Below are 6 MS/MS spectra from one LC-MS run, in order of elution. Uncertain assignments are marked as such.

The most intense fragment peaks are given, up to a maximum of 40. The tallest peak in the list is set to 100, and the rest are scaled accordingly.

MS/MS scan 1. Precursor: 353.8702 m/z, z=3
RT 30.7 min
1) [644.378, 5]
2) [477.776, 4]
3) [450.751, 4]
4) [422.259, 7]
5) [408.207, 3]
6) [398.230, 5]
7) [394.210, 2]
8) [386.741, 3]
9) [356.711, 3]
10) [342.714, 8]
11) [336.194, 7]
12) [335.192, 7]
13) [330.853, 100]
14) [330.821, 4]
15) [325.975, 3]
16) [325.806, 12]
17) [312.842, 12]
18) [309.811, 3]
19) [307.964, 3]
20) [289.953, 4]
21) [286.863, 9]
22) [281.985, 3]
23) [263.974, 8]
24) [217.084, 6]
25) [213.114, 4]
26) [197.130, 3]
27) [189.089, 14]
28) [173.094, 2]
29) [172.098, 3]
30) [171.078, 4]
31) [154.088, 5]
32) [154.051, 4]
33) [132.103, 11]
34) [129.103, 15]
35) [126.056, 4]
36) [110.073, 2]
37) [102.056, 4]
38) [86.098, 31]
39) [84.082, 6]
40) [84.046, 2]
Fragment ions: y1 +L (132.10); y5 (644.38); y6^2+ +K (386.74); y7^2+ +A (422.26); b2 +SE (217.08); b7^2+ (408.21); y8-H2O^2+ (477.78); a2 (189.09); immonium E-H2O (84.05); immonium K-NH3 (84.08); immonium L/I (86.10); immonium E (102.06)
Likeliest peptide: SEAKNRELL - firm

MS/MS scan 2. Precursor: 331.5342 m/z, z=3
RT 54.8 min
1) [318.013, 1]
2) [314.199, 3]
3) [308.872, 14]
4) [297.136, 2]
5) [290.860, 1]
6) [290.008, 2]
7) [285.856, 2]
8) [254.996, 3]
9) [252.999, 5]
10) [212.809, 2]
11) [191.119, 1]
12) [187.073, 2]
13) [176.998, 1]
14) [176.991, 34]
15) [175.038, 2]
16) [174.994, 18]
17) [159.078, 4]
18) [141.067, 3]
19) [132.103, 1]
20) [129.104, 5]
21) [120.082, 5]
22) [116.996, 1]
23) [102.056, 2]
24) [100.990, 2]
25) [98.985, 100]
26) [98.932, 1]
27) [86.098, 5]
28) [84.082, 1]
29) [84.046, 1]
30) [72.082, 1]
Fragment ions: y1 +I (132.10); b2 +GE (187.07); a2 (159.08); immonium E-H2O (84.05); immonium K-NH3 (84.08); immonium L/I (86.10); immonium E (102.06); immonium F (120.08)
Likeliest peptide: GEFAKLSKI - good

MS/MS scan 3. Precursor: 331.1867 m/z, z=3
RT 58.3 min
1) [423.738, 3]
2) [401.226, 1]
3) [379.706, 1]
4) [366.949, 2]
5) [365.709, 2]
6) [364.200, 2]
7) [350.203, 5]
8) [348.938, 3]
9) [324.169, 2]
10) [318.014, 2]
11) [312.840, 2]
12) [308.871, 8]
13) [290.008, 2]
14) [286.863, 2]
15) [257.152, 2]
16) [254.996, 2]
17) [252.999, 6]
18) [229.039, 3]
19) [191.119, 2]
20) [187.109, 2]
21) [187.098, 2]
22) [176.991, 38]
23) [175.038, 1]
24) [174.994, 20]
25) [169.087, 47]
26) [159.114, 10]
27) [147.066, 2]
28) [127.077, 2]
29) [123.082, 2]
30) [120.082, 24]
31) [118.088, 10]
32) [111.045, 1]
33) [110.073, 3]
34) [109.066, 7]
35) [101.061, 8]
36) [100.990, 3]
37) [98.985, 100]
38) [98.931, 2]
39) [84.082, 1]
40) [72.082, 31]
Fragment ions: y1 +V (118.09); b2 +SV (187.11); b3 +H (324.17); b7^2+ (364.20); a2 (159.11); immonium V (72.08); immonium K-NH3 (84.08); immonium H (110.07); immonium F (120.08)
Likeliest peptide: SVHKGFAFV - firm

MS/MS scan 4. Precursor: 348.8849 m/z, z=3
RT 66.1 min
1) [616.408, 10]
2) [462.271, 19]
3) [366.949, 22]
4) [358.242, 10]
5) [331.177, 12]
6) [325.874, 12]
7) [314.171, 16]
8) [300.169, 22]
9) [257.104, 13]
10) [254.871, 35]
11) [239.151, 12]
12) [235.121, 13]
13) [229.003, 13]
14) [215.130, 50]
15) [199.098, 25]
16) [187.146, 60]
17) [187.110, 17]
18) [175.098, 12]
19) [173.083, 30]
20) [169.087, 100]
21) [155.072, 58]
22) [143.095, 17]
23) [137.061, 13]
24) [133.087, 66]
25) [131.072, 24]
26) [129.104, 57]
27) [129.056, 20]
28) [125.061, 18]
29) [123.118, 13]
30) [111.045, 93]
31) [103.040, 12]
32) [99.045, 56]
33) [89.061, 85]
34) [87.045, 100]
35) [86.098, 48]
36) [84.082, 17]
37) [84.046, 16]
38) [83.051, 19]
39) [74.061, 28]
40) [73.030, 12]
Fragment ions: y5 (616.41); y6^2+ +V (358.24); a1 (74.06); a2 (187.15); immonium E-H2O (84.05); immonium K-NH3 (84.08); immonium L/I (86.10)
Likeliest peptide: TIDVKELKV - good

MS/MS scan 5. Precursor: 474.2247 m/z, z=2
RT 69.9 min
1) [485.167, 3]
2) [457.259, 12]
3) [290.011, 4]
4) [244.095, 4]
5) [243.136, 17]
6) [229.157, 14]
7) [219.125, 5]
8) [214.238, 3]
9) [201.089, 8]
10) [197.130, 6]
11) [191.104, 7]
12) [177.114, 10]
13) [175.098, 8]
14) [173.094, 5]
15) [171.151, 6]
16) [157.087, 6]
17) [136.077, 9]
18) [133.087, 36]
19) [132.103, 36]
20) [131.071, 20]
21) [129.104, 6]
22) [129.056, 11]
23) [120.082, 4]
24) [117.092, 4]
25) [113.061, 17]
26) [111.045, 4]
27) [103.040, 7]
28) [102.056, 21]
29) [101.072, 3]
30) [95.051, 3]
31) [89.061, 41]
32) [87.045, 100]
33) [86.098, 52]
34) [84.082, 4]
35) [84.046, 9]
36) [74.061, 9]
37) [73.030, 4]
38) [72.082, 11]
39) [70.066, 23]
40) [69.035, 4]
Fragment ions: y1 +L (132.10); b2 +NE (244.10); y2-H2O (243.14); b5-H2O (485.17); immonium E-H2O (84.05); immonium L/I (86.10); immonium E (102.06)
Likeliest peptide: NEDGSLAEL - good

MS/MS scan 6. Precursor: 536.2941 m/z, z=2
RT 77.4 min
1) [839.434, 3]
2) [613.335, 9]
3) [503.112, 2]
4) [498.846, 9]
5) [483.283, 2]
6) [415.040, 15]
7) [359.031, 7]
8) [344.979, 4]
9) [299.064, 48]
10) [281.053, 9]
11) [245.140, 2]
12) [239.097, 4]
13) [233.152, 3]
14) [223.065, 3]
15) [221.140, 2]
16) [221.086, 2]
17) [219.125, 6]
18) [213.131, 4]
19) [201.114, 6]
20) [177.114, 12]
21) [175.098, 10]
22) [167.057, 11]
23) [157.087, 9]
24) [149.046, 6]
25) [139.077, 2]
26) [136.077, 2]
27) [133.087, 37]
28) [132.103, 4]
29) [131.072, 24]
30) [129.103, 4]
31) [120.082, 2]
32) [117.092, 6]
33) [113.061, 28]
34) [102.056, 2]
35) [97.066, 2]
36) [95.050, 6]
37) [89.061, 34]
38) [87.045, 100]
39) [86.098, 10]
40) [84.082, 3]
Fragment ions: y1 +I (132.10); y2 +T (233.15); b6 (613.34); b8 +PE (839.43); immonium K-NH3 (84.08); immonium L/I (86.10); immonium E (102.06)
Likeliest peptide: GKEALNPETI - tentative / RLDIDPETI - speculative
The evidence is split between these peptides.

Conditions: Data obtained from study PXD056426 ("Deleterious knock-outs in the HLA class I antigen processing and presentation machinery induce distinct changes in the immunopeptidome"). Organism(s): Homo sapiens. Sample conditions: strain: HAP1; material: cultured cells; extract: HLA class I immunopeptides (W6/32 immunoprecipitation). Keep in mind that nobody digested this sample with a protease before measuring it. Tandem mass spectra were obtained on Q Exactive HF by means of HCD fragmentation.